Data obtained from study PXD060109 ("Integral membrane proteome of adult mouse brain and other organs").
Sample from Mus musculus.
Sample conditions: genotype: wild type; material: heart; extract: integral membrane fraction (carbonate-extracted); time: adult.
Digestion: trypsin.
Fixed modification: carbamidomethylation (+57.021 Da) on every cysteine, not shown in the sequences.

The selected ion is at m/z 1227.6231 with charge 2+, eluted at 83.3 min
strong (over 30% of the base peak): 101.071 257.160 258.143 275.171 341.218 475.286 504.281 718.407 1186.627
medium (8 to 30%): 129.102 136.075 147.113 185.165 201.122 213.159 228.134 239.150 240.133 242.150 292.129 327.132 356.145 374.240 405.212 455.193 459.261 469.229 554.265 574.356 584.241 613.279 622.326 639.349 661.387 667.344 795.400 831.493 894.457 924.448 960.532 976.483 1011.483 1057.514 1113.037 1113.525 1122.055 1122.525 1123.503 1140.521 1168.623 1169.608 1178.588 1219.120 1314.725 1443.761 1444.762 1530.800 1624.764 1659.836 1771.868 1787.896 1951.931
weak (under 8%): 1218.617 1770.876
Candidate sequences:
  VLQYYQESEKPEELGSVTVQK | near certain, 99%
PTMs: none
Molecular formula: C109H172N26O38
Monoisotopic mass: 2453.2326 Da
Error: -0.4 ppm
Matched intensity: 87%
Cleavages seen: 18 of 20
From protein: Mitochondrial carrier homolog 2 (Mtch2, Q791V5)
Stretches of unproven order: V1-L2, P11-E12
Interpreted peaks: 147.113 is y1 +K | 275.171 is y2 +Q | 374.240 is y3 +V | 475.286 is y4 +T | 574.356 is y5 +V | 661.387 is y6 +S | 718.407 is y7 +G | 831.493 is y8 +L | 960.532 is y9 +E | 1186.627 is y11 +PE | 1314.725 is y12 +K | 1443.761 is y13 +E | 1530.800 is y14 +S | 1659.836 is y15 +E | 1787.896 is y16 +Q | 894.457 is y16^2+ | 1057.514 is y18^2+ +YY | 213.159 is b2 +VL | 341.218 is b3 +Q | 504.281 is b4 +Y | 667.344 is b5 +Y | 795.400 is b6 +Q | 924.448 is b7 +E | 1011.483 is b8 +S | 1140.521 is b9 +E | 129.102 is y1-18 | 257.160 is y2-18 | 258.143 is y2-17 | 1168.623 is y11-18 | 1169.608 is y11-17 | 1770.876 is y16-17 | 1113.037 is y19-17^2+ | 1123.503 is b9-17 | 185.165 is a2 | 639.349 is a5 | 1218.617 is precursor-18^2+ | 1219.120 is precursor-17^2+ | 201.122 is internal-VT | 228.134 is internal-VQ | 242.150 is internal-LQ | 292.129 is internal-QY | 327.132 is internal-YY | 356.145 is internal-PEE | 405.212 is internal-LQY | 455.193 is internal-QYY | 469.229 is internal-PEEL | 613.279 is internal-PEELGS | 101.071 is immonium Q | 136.075 is immonium Y | 1444.762 is y13 M+1 | 1771.868 is y16-17 M+1